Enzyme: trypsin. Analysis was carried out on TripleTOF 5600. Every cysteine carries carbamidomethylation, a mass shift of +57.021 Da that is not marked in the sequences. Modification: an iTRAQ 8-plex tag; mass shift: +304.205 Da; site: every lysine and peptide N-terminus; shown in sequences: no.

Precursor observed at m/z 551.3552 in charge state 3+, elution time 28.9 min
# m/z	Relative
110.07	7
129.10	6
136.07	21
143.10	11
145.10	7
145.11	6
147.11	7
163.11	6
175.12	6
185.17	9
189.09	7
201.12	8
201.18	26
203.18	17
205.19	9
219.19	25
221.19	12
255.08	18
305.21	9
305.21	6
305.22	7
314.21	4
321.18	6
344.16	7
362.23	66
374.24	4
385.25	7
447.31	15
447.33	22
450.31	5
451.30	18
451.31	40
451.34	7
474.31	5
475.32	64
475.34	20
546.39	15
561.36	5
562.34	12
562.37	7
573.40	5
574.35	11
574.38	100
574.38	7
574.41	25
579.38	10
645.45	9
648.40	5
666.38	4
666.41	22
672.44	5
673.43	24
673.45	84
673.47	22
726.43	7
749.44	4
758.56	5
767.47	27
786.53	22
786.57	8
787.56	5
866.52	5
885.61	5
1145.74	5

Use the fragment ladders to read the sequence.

A neutral mass of 1651.044 Da follows from the precursor at m/z 551.3552 with charge 3+.

y series | from C-terminus | start H2O + H+ (19.018):
y1 451.31: +432.29 = K(+304.21)
y2 579.38: +128.07 = Q
y3 666.41: +87.03 = S
y4 767.47: +101.06 = T
y5 866.52: +99.05 = V
The gap from the last y ion to the whole peptide (MH+) is 785.53, which corresponds to a gap of unknown composition

b series (read from the N-terminus; start 1.007, a proton):
b1 362.23: +361.22 = G with the terminal +304.21
b2 475.32: +113.09 = L/I
b3 574.38: +99.06 = V
b4 673.45: +99.07 = V
b5 786.53: +113.08 = L/I
b6 885.61: +99.08 = V

Sequence matched: GIVVLVTSQK (theoretical mass 1651.049 Da). The ladders do not distinguish L from I.

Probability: 99%
Fragment annotation: 189.09 [internal TS]; 305.21 [tag ion]; 362.23 [b1+]; 447.33 [a2+]; 451.31 [y1+]; 475.32 [b2+]; 546.39 [a3+]; 574.38 [b3+]; 579.38 [y2+]; 645.45 [a4+]; 648.40 [y3-H2O+]; 666.41 [y3+]; 673.45 [b4+]; 749.44 [y4-H2O+]; 767.47 [y4+]; 786.53 [b5+]; 866.52 [y5+]; 885.61 [b6+]